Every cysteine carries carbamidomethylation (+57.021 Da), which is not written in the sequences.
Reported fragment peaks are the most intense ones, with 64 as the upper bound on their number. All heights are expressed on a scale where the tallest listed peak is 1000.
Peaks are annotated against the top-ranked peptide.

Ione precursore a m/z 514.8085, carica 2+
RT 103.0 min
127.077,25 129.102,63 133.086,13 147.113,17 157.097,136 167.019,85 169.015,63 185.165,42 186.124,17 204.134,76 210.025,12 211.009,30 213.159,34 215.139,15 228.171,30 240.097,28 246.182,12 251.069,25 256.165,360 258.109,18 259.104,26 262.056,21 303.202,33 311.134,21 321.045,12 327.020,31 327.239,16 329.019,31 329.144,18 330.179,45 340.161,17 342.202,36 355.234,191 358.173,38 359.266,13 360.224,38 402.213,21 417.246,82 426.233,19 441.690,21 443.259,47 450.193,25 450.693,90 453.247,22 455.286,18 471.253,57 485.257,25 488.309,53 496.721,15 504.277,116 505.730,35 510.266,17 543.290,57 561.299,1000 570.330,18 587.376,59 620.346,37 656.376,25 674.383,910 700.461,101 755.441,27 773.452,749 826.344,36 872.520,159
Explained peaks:
y(1) 147.113
y(2) 204.134
y(3) 303.202
y(4) 360.224
y(5) 417.246
y(6) 504.277
y(7) 561.299
y(8) 674.383
y(9) 773.452
y(10) 872.520
b(1) 157.097
b(2) 256.165
b(3) 355.234
y(2)-H2O 186.124
y(7)-H2O 543.290
y(8)-H2O 656.376
y(9)-H2O 755.441
a(1) 129.102
a(2) 228.171
a(3) 327.239
int VL-CO 185.165
int VL 213.159
int GSGG 259.104
Sequence: (+43.01)-LVVLGSGGVGK
Assignment confidence: fairly confident
Chemical formula: C45H81N13O14 | Precursor mass error: -0.1 ppm | Bond coverage: 10 of 10 | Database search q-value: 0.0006 | Neutral mass: 1027.602 Da | Order not fixed by the main ion series: none

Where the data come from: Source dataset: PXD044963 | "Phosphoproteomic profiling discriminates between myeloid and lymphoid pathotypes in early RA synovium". Source organism: Homo sapiens. The sample: material: synovial tissue biopsy; clinical group: rheumatoid arthritis, myeloid pathotype; treatment: none (treatment-naive); extract: total proteome. Peptides were produced with trypsin as the protease. Instrument of acquisition: Q Exactive.